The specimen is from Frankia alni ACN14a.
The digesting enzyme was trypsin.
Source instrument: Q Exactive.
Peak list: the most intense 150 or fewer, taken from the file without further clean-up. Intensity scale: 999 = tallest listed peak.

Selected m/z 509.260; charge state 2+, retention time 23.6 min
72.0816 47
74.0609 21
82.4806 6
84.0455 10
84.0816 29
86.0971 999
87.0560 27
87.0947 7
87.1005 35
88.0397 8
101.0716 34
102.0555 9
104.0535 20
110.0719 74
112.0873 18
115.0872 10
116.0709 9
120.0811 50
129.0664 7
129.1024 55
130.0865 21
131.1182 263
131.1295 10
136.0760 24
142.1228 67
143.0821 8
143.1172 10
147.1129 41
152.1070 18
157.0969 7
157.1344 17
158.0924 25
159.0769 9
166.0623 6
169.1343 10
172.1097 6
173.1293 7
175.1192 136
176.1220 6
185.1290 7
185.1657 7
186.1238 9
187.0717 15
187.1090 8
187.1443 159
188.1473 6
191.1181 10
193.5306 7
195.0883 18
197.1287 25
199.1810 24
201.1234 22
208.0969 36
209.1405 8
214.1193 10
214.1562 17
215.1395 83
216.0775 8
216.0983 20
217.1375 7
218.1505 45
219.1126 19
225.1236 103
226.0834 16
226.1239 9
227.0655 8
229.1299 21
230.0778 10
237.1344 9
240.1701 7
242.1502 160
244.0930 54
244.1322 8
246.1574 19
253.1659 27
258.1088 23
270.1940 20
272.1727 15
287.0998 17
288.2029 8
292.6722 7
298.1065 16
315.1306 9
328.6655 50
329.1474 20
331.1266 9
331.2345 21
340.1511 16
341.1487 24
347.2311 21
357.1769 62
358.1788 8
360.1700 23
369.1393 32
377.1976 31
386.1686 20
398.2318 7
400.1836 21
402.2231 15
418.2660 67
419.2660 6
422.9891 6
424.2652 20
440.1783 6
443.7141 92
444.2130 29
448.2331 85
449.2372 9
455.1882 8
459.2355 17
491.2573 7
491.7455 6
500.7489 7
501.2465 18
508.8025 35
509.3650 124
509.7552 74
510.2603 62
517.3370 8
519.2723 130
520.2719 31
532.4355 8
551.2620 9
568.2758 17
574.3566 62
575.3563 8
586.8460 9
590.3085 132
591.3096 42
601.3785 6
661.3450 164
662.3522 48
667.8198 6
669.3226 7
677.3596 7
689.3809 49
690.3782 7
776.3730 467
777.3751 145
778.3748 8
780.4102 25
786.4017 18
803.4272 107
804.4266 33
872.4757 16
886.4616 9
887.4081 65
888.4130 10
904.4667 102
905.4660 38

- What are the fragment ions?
  - imm(L/I), 86.0971
- y8, 776.3730
- y7, 661.3450
- b2, 242.1502
- y8 13C, 777.3751
- y1, 175.1192
- y6, 590.3085
- y5, 519.2723
- b2-NH3, 225.1236
- y9-H2O++, 443.7141
- y4, 448.2331
- y9-NH3, 887.4081
- b3, 357.1769
- QD internal, 244.0930
- y7 13C, 662.3522
- y6 13C, 591.3096
- imm(L/I) 13C, 87.1005
- imm(Q), 101.0716
- y5 13C, 520.2719
- y3, 377.1976
- y9-H2O++ 13C, 444.2130
- y1-NH3, 158.0924
- DAA internal, 258.1088
- y3-NH3, 360.1700
- y2-NH3, 229.1299
- imm(M), 104.0535
- QD-CO internal, 216.0983
- QDAA internal, 386.1686
- DAAA internal, 329.1474
- y2, 246.1574
- imm(R-NH3), 112.0873
- a2, 214.1562
- b3-NH3, 340.1511
- DA internal, 187.0717
- AAA internal, 214.1193
- imm(Q-NH3), 84.0455
- AA-CO internal, 115.0872
- y9-NH3 13C, 888.4130
- QDA internal, 315.1306
- y4 13C, 449.2372
- DA-CO internal, 159.0769
- b3 13C, 358.1788
- y8 13C2, 778.3748
- imm(D), 88.0397
- AA internal, 143.0821
- precursor-NH3++, 500.7489
- y1 13C, 176.1220

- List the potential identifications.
  LQDAAAAMAR
Certainty: high